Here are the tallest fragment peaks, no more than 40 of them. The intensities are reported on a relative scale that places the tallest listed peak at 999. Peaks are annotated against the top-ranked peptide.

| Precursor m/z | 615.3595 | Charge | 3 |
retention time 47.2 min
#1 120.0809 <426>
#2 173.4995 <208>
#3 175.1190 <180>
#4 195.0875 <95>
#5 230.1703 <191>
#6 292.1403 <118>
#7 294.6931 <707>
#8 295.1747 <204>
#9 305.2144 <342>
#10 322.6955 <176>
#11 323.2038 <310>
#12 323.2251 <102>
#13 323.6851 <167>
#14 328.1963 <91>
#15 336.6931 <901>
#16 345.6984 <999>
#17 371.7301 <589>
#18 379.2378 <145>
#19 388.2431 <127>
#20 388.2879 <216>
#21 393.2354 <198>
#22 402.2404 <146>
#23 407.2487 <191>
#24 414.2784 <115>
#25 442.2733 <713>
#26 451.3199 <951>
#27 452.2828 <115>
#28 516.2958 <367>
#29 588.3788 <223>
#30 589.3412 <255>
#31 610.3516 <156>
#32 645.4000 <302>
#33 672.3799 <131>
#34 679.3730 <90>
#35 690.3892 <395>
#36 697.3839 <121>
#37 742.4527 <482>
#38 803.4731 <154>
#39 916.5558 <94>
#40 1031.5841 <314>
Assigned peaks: y1 +K(tmtpro) (451.3199), y2 +H (588.3788), y2 2+ (294.6931), y3 +G (645.4000), y3 2+ (323.2038), y4 +P (742.4527), y4 2+ (371.7301), y5 2+ +A (407.2487), b1 +(tmtpro)-H (442.2733), b2 +F (589.3412), b2 2+ (295.1747), b3 +T (690.3892), b3 2+ (345.6984), b4 +I (803.4731), b4 2+ (402.2404), b5 +L (916.5558), b6 +D (1031.5841), b6 2+ (516.2958), b10 2+ (697.3839), b3-H2O (672.3799), b3-H2O 2+ (336.6931), b4-H2O 2+ (393.2354), a1 (414.2784), internal GH (195.0875), internal PGH (292.1403), immonium F (120.0809), intact tag (305.2144)
Peptide candidates:
1. (tmtpro)-HFTILDAPGHK(tmtpro): 0.99
PTMs: a TMTpro tag on the N-terminus and a TMTpro tag on K11
Monoisotopic mass: 1843.0601 Da
Mass error: -1.9 ppm
Explained intensity: 83%
Stretches of unproven order: none

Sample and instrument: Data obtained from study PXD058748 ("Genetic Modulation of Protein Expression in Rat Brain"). Species sampled: Rattus norvegicus. Recorded for this sample: material: whole brain. Protease: trypsin. For these measurements the instrument was Orbitrap Fusion and fragmentation was done by HCD.